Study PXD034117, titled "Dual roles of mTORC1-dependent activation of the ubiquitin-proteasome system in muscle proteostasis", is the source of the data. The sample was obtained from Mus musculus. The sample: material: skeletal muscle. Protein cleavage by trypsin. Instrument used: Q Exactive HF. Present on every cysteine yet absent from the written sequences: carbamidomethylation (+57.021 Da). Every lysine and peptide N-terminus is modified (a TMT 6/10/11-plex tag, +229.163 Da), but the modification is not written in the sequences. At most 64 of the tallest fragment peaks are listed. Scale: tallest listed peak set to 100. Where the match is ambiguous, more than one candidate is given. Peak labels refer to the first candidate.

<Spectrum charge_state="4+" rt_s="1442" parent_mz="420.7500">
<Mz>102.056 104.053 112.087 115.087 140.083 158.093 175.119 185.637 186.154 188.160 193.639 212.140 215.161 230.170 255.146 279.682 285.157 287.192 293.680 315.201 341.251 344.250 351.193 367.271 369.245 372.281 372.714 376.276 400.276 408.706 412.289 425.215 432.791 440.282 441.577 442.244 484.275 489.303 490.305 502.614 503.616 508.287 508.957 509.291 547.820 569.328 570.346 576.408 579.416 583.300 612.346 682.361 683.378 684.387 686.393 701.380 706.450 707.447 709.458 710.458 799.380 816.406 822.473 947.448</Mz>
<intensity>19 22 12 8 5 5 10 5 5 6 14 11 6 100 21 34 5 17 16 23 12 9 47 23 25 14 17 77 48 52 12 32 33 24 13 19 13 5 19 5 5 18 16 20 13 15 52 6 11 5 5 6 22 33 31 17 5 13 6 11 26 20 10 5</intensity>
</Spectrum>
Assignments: 376.276 -> y1 | 367.271 -> y2++ | 432.791 -> y3++ | 490.305 -> y4++ | 547.820 -> y5++ | 612.346 -> y6++ | 193.639 -> b1++ | 293.680 -> b3++ | 701.380 -> b4 | 351.193 -> b4++ | 816.406 -> b5 | 408.706 -> b5++ | 947.448 -> b6 | 440.282 -> b2-NH3 | 569.328 -> b3-NH3 | 799.380 -> b5-NH3 | 102.056 -> imm E | 104.053 -> imm M | 112.087 -> imm R-NH3 | 230.170 -> tag ion
Best match: RAEDDMKK
Probability: 99%
PTMs: only the fixed ones
Elemental formula: C63[13C]12H129N16[15N]3O21S
Calculated mass: 1678.9645 Da
Matched intensity: 46%
Protein match: Troponin T, fast skeletal muscle (Tnnt3, Q9QZ47)
Location: 150-157
Neutral mass: 1678.971 Da
Residues the ladder does not order: none